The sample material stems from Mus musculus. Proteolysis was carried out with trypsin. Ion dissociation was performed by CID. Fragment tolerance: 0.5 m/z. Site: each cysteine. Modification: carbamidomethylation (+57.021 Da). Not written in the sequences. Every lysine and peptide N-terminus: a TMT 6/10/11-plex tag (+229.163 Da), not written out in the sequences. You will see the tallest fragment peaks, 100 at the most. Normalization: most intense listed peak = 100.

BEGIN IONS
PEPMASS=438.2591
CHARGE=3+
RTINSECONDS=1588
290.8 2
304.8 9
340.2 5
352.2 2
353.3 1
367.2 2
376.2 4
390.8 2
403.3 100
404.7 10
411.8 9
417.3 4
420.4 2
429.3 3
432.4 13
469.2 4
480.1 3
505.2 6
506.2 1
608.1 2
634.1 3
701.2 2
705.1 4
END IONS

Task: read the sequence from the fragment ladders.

The 3+ precursor ion, m/z 438.2591, has neutral mass 1311.755 Da.

Starting from water plus a proton (19.018), the y series reads from the C-terminus:
y1 376.2: +357.2 = K(+229.16)
y2 505.2: +129.0 = E
y3 634.1: +128.9 = E
y4 705.1: +71.0 = A
What remains between the final y ion and the whole peptide (MH+)? 607.7 = an unassigned stretch

b series, reading in from the N-terminus, initial value a proton (1.007):
b2 480.1: +479.1 = possibly H + L/I, or S + Y, after taking off the terminal +229.16
b3 608.1: +128.0 = Q

These singly charged ions give only part of the sequence: (479.1 Da)QAEEK.

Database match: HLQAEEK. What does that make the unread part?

Gap 479.1 -> [TMT6plex]-HL (479.306)
Calculated mass 1311.755 Da; observed 1311.755 Da.

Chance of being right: 0.99
Fragment ions: 376.2: y1 | 505.2: y2 | 634.1: y3 | 705.1: y4 | 417.3: y5^2 | 480.1: b2 | 608.1: b3 | 304.8: b3^2 | 340.2: b4^2 | 404.7: b5^2 | 469.2: b6^2 | 432.4: precursor-18^3 | 506.2: y2 isotope